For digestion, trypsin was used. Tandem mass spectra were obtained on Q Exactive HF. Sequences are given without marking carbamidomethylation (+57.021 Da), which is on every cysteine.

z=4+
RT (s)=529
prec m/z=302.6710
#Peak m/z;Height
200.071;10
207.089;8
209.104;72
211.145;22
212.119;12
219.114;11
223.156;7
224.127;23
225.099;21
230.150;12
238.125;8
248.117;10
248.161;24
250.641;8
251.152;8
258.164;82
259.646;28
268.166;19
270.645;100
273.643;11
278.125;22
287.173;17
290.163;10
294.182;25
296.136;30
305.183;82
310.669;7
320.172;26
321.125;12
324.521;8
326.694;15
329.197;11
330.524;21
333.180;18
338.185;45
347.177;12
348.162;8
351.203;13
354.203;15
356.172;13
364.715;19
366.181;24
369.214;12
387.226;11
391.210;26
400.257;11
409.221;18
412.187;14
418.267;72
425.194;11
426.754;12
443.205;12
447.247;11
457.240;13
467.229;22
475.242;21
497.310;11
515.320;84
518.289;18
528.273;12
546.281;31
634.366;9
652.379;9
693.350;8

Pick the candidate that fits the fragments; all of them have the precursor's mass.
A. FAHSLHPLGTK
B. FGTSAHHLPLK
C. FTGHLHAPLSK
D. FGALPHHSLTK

The peptide is FAHSLHPLGTK (A).

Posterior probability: 0.99
Explained peaks:
mz,ion
219.114,b(2)
230.150,y(2)-H2O
248.161,y(2)
258.164,y(5)^2
268.166,int. PLG
278.125,int. AHS-H2O
287.173,y(3)-H2O
296.136,int. AHS
305.183,y(3)
320.172,int. HSL-H2O
326.694,y(6)^2
330.524,y(9)^3
338.185,int. HSL
347.177,b(6)^2
354.203,y(10)^3
356.172,b(3)
369.214,int. PLGT
400.257,y(4)-H2O
409.221,int. AHSL
418.267,y(4)
425.194,b(4)-H2O
426.754,y(8)^2
443.205,b(4)
475.242,int. HSLH
497.310,y(5)-H2O
515.320,y(5)
634.366,y(6)-H2O
652.379,y(6)
693.350,b(6)